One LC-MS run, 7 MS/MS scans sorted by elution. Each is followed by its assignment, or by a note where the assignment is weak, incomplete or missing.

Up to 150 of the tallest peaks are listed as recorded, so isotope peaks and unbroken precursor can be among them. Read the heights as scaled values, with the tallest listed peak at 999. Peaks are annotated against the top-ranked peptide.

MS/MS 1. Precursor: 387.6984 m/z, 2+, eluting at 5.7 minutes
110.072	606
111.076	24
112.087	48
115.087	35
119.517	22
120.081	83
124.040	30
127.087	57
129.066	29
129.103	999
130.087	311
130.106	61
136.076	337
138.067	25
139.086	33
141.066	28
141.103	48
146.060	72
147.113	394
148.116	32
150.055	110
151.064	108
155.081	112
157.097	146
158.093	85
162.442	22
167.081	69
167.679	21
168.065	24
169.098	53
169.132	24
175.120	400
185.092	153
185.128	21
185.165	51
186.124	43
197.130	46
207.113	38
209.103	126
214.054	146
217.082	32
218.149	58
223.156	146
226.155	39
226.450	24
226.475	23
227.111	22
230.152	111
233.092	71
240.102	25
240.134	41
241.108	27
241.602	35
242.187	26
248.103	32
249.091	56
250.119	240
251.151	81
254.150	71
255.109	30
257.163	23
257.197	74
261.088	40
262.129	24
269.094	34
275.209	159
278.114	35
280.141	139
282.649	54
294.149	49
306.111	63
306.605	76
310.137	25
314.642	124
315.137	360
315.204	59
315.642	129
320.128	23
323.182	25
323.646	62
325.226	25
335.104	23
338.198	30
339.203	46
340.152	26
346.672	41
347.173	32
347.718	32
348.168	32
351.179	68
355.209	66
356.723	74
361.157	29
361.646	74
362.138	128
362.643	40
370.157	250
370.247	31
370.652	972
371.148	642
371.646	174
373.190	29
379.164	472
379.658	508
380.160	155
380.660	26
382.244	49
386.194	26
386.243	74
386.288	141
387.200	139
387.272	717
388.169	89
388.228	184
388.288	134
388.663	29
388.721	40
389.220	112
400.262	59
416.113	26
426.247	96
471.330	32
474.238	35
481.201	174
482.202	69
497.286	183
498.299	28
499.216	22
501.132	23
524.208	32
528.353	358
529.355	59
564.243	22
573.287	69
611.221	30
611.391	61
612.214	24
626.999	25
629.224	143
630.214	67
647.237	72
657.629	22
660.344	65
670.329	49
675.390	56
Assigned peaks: [(147.113, "y1 +K"), (218.149, "y2 +A"), (355.209, "y3 +H"), (426.247, "y4 +A"), (497.286, "y5 +A"), (660.344, "y6 +Y"), (278.114, "b2 +NY"), (314.642, "b6²⁺"), (129.103, "y1-H2O"), (130.087, "y1-NH3"), (261.088, "b2-NH3"), (250.119, "a2"), (280.141, "int. AAH"), (351.179, "int. AAHA"), (110.072, "imm H"), (136.076, "imm Y"), (111.076, "imm H 13C"), (130.106, "y1-H2O 13C"), (148.116, "y1 13C")]
Likeliest peptide: NYAAHAK
Confidence: confident
Close rivals: n/a
Calculated mass: 773.3820 Da
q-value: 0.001
Stretches of unproven order: none

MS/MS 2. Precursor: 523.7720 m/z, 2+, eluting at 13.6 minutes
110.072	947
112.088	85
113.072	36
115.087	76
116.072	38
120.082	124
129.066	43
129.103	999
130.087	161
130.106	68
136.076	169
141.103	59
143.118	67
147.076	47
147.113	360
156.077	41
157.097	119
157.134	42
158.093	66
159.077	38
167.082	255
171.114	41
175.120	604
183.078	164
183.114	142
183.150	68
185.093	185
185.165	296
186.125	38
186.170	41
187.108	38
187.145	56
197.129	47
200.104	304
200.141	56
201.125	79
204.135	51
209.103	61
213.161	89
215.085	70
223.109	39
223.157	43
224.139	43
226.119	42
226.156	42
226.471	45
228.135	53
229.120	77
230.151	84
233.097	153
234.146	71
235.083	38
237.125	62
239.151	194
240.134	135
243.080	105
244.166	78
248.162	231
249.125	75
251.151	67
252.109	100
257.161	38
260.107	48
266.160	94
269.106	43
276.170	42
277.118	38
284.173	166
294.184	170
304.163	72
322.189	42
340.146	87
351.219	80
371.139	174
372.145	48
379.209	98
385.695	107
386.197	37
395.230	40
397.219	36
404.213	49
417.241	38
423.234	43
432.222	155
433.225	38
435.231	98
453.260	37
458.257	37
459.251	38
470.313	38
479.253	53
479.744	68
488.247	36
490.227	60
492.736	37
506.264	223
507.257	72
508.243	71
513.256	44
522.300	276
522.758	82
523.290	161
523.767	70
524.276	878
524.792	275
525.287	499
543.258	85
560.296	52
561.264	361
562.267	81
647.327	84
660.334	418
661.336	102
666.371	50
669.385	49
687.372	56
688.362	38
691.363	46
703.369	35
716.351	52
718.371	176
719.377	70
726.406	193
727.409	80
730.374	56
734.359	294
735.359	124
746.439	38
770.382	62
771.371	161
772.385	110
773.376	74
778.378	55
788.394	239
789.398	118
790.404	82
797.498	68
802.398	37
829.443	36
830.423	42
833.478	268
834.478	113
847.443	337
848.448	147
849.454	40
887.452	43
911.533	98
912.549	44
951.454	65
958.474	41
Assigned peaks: [(175.120, "y1 +R"), (322.189, "y2 +F"), (423.234, "y3 +T"), (560.296, "y4 +H"), (647.327, "y5 +S"), (734.359, "y6 +S"), (847.443, "y7 +L"), (200.104, "b2 +AQ"), (158.093, "y1-NH3"), (716.351, "y6-H2O"), (829.443, "y7-H2O"), (830.423, "y7-NH3"), (958.474, "y8-NH3"), (479.253, "y8-H2O²⁺"), (479.744, "y8-NH3²⁺"), (183.078, "b2-NH3"), (110.072, "imm H"), (112.088, "imm R-NH3"), (120.082, "imm F"), (735.359, "y6 13C"), (848.448, "y7 13C"), (849.454, "y7 13C2")]
Likeliest peptide: AQLSSHTFR
Confidence: confident
Close rivals: n/a
Calculated mass: 1045.5305 Da
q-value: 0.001
Stretches of unproven order: A1-Q2

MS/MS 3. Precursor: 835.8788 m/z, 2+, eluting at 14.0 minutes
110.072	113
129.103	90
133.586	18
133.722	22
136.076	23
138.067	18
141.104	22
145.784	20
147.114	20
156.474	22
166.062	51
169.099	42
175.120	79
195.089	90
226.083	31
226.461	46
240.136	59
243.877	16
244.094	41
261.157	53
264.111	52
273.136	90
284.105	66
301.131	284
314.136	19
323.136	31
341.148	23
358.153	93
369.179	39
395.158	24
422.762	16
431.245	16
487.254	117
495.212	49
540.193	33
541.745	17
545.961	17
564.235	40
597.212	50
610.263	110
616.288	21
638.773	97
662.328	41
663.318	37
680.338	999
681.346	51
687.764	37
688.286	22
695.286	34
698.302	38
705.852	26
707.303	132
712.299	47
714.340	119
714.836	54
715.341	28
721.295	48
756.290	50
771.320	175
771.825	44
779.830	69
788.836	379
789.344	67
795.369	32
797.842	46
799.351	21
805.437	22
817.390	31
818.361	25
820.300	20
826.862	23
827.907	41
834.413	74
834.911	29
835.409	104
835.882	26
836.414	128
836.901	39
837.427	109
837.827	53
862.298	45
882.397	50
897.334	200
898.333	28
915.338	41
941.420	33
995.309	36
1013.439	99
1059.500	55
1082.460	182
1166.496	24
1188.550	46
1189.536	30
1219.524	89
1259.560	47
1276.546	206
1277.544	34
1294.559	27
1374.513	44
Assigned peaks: [(147.114, "y1 +K"), (261.157, "y2 +N"), (487.254, "y4 +PE"), (1059.500, "y9"), (1188.550, "y10 +E"), (714.340, "y13²⁺ +PAA"), (244.094, "b2 +EN"), (341.148, "b3 +P"), (129.103, "y1-H2O"), (226.083, "b2-H2O"), (323.136, "b3-H2O"), (395.158, "b4-NH3"), (1166.496, "b11-H2O"), (835.882, "prec²⁺"), (714.836, "y13²⁺ 13C"), (715.341, "y13²⁺ 13C2")]
Likeliest peptide: ENPAAEAEDKEPENK
Confidence: fairly confident
Close rivals: n/a
Calculated mass: 1669.7431 Da
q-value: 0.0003
Stretches of unproven order: E1-N2, A7-E11, P12-E13

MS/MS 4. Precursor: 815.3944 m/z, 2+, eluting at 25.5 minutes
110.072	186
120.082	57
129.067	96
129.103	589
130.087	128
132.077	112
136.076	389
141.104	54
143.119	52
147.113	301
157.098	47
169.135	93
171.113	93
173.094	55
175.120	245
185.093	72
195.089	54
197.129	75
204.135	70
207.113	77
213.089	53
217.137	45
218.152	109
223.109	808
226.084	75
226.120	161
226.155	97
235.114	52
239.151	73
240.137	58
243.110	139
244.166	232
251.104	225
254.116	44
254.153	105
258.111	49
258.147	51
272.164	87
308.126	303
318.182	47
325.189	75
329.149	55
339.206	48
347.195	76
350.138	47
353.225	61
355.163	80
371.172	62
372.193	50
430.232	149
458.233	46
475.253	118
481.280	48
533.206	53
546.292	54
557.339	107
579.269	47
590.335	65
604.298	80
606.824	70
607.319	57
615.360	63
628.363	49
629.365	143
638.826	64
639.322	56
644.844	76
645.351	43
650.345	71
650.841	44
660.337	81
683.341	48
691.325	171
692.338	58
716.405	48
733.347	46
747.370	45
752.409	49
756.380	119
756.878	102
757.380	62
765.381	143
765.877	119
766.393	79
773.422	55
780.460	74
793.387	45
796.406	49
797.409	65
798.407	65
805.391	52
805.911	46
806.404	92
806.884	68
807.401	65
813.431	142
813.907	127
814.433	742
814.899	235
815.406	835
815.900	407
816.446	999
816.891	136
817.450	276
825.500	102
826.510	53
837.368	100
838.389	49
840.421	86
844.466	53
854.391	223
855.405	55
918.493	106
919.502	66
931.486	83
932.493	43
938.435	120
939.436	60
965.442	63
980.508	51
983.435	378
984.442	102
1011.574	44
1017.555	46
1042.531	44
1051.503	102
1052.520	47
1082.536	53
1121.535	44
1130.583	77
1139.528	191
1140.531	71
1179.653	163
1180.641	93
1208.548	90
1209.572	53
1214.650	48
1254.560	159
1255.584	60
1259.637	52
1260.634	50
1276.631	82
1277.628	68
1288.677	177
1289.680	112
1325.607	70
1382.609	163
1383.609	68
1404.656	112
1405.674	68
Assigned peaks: [(147.113, "y1 +K"), (204.135, "y2 +G"), (318.182, "y3 +N"), (546.292, "y5 +DL"), (660.337, "y6 +N"), (773.422, "y7 +I"), (844.466, "y8 +A"), (931.486, "y9 +S"), (1130.583, "y11 +AQ"), (1259.637, "y12 +E"), (243.110, "b2 +NQ"), (371.172, "b3 +Q"), (129.103, "y1-H2O"), (130.087, "y1-NH3"), (1042.531, "y10-NH3"), (226.084, "b2-NH3"), (806.404, "prec-H2O²⁺"), (806.884, "prec-NH3²⁺"), (932.493, "y9 13C"), (1260.634, "y12 13C")]
Likeliest peptide: NQQEAQSAINDLNGK
Confidence: fairly confident
Close rivals: n/a
Calculated mass: 1628.7754 Da
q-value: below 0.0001
Stretches of unproven order: N1-Q2, A5-Q6, D11-L12

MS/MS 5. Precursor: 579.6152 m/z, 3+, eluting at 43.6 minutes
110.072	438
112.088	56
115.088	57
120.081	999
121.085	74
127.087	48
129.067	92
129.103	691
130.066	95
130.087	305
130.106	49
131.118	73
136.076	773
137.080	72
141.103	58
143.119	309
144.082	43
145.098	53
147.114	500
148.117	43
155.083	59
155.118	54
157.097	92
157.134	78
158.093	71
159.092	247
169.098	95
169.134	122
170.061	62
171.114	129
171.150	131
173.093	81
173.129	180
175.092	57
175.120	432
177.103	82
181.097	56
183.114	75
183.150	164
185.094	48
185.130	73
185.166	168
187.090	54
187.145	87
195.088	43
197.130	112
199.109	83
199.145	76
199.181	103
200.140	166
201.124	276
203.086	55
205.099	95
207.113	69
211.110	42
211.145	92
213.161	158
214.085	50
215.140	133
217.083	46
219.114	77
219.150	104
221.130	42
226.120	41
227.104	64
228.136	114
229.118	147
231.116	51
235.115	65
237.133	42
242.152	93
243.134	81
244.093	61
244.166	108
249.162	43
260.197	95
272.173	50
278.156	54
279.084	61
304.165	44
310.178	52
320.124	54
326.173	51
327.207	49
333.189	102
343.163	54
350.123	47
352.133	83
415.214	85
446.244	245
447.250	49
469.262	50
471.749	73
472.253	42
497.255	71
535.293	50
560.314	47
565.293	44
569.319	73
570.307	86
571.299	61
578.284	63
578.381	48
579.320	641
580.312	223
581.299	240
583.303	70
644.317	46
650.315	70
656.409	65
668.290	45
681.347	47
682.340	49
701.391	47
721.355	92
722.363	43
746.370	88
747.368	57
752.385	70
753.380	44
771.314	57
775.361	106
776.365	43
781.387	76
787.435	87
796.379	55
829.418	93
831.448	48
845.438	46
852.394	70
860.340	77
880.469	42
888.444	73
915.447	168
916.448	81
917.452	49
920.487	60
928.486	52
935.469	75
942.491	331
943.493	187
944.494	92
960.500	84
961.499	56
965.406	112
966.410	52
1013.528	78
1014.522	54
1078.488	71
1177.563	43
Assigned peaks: [(147.114, "y1 +K"), (278.156, "y2 +M"), (583.303, "y5 +HPA"), (746.370, "y6 +Y"), (845.438, "y7 +V"), (942.491, "y8 +P"), (471.749, "y8²⁺"), (1013.528, "y9 +A"), (129.067, "b2 +AG"), (242.152, "b3 +I"), (446.244, "b5 +GF"), (129.103, "y1-H2O"), (130.087, "y1-NH3"), (796.379, "y14-NH3²⁺"), (228.136, "int. GIG"), (350.123, "int. MM[Oxidation]A"), (497.255, "int. PVYH"), (110.072, "imm H"), (120.081, "imm F"), (136.076, "imm Y"), (121.085, "imm F 13C"), (130.106, "y1-H2O 13C"), (137.080, "imm Y 13C"), (148.117, "y1 13C"), (447.250, "b5 13C"), (472.253, "y8²⁺ 13C"), (747.368, "y6 13C"), (943.493, "y8 13C"), (944.494, "y8 13C2")]
Likeliest peptide: AGIGFMM[Oxidation]APVYHPAMK
Confidence: tentative
Close rivals: AGIGFM[Oxidation]MAPVYHPAMK, tentative
The fragments leave the site open.

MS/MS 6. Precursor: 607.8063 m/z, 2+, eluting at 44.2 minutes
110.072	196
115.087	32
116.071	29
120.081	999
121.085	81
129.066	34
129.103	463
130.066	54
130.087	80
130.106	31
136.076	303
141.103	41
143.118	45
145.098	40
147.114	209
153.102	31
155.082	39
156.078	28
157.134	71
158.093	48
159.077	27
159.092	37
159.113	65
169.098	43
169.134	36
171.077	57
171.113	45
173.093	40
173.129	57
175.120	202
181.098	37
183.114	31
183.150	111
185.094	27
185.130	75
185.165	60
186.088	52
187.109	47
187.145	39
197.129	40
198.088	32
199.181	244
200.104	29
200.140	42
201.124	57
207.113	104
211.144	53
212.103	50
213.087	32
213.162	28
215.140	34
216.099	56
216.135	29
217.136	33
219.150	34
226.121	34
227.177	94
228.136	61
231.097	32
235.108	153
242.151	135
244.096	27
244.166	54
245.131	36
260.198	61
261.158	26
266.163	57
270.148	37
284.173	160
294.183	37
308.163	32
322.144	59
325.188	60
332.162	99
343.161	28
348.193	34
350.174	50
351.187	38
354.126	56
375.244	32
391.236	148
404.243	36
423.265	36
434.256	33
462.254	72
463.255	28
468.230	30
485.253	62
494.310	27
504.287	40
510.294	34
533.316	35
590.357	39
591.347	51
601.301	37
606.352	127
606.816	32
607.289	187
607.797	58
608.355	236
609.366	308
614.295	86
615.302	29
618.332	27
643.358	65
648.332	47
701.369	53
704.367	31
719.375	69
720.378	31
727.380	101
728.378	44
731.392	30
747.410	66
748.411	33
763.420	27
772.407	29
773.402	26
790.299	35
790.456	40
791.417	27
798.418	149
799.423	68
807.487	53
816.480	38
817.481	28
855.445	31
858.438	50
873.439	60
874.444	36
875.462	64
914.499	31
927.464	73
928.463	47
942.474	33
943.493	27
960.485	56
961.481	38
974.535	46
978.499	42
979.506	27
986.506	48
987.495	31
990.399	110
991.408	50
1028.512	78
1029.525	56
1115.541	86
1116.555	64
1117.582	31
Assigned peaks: [(175.120, "y1 +R"), (485.253, "y3 +YF"), (614.295, "y4 +E"), (727.380, "y5 +L"), (798.418, "y6 +A"), (927.464, "y7 +E"), (1028.512, "y8 +T"), (1115.541, "y9 +S"), (187.109, "b2 +VS"), (158.093, "y1-NH3"), (468.230, "y3-NH3"), (169.098, "b2-H2O"), (270.148, "b3-H2O"), (159.113, "a2"), (120.081, "imm F"), (136.076, "imm Y"), (121.085, "imm F 13C"), (615.302, "y4 13C"), (728.378, "y5 13C"), (799.423, "y6 13C"), (928.463, "y7 13C"), (1029.525, "y8 13C")]
Likeliest peptide: VSTEALEYFR
Confidence: confident
Close rivals: n/a
Calculated mass: 1213.5979 Da
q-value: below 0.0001
Stretches of unproven order: Y8-F9

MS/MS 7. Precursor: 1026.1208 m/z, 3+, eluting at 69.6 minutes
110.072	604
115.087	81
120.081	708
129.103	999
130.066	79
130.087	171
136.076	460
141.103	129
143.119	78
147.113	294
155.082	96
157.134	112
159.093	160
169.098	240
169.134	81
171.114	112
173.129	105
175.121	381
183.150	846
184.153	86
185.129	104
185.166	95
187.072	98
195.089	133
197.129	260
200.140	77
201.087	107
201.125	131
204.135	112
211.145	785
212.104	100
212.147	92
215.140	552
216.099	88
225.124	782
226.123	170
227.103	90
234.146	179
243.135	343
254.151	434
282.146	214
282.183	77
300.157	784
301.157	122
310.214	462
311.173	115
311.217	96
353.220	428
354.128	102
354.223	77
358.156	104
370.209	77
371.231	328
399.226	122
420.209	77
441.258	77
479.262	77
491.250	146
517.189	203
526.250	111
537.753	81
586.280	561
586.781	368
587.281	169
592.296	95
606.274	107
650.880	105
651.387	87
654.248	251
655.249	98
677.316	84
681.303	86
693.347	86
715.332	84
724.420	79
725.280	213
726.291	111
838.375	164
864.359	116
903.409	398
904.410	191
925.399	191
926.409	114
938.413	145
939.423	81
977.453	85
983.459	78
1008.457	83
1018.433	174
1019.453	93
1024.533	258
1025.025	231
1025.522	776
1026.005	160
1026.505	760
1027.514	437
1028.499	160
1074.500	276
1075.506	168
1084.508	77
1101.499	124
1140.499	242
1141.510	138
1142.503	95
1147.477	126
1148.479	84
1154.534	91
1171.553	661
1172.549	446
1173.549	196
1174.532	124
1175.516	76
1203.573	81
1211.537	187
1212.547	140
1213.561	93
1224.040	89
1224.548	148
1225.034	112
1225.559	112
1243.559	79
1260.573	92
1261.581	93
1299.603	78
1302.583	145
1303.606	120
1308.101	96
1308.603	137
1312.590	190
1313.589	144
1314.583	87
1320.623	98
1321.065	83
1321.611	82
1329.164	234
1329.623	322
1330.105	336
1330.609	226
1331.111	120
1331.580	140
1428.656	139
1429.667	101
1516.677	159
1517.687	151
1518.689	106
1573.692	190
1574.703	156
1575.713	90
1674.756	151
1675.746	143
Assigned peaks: [(147.113, "y1 +K"), (234.146, "y2 +S"), (420.209, "y4 +GE"), (491.250, "y5 +A"), (606.274, "y6 +D"), (864.359, "y8 +EE"), (977.453, "y9 +L"), (1074.500, "y10 +P"), (537.753, "y10²⁺"), (1171.553, "y11 +P"), (586.280, "y11²⁺"), (1302.583, "y12 +M"), (171.114, "b2 +LG"), (371.231, "b4 +LS"), (1101.499, "b10"), (129.103, "y1-H2O"), (130.087, "y1-NH3"), (353.220, "b4-H2O"), (1154.534, "b11-H2O"), (143.119, "a2"), (354.223, "b4-H2O 13C"), (586.781, "y11²⁺ 13C"), (587.281, "y11²⁺ 13C2"), (1075.506, "y10 13C"), (1172.549, "y11 13C"), (1173.549, "y11 13C2")]
Likeliest peptide: LGLSIDEDEEAAEADTDMPPLEEDAGESK
Confidence: fairly confident
Close rivals: n/a
Calculated mass: 3075.3238 Da
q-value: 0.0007
Stretches of unproven order: L1-G2, L3-S4, I5-E10, A11-D17, G26-E27

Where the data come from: Peptides were produced with trypsin as the protease. Tandem mass spectra were obtained by HCD.